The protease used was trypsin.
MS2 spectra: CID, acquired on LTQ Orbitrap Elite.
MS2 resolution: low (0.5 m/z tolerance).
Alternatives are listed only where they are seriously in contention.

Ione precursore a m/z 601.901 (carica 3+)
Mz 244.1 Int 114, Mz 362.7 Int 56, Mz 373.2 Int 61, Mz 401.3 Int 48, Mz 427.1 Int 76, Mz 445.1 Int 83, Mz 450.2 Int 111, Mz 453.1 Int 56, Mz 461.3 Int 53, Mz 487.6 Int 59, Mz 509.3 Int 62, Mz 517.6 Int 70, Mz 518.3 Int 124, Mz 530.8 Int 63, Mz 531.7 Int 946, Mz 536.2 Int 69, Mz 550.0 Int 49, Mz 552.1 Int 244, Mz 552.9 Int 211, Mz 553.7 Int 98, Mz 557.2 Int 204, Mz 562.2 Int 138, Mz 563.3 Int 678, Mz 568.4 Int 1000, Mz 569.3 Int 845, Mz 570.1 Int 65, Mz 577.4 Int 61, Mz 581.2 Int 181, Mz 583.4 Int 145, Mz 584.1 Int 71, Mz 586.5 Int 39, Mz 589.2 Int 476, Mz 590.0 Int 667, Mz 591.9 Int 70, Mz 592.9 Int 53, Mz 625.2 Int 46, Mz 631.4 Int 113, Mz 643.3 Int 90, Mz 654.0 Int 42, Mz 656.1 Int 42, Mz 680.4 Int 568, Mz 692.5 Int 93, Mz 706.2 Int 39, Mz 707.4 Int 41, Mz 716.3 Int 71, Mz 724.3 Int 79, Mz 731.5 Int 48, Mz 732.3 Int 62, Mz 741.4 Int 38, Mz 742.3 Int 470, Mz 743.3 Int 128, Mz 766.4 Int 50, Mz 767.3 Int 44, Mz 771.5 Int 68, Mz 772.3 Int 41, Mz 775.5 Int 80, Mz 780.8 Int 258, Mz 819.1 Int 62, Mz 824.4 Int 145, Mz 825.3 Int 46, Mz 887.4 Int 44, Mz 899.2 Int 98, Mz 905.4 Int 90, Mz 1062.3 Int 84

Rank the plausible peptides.
EGEEPTVYS(ph)DDEEPK 0.99

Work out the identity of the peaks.
y2	244.1
y3	373.2
y7-H3PO4++	401.3
b4-H2O	427.1
b4	445.1
y7++	450.2
b9-H3PO4++	487.6
y8++	531.7
y9++	581.2
b6-H2O	625.2
y11-H3PO4++ or y10++	631.4
b6	643.3
y11++	680.4
b12++	716.3
y6	732.3
b7	742.3
b7 M+1	743.3
y7	899.2
b8	905.4
y8	1062.3

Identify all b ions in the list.
b4, b6, b7, b8 and b12.

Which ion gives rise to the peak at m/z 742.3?
The signal at m/z 742.3 corresponds to b7, namely the first 7 residues (EGEEPTV), charge 1+.

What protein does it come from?
Membrane-associated progesterone receptor component 1 (Pgrmc1, O55022), residues 173 to 187.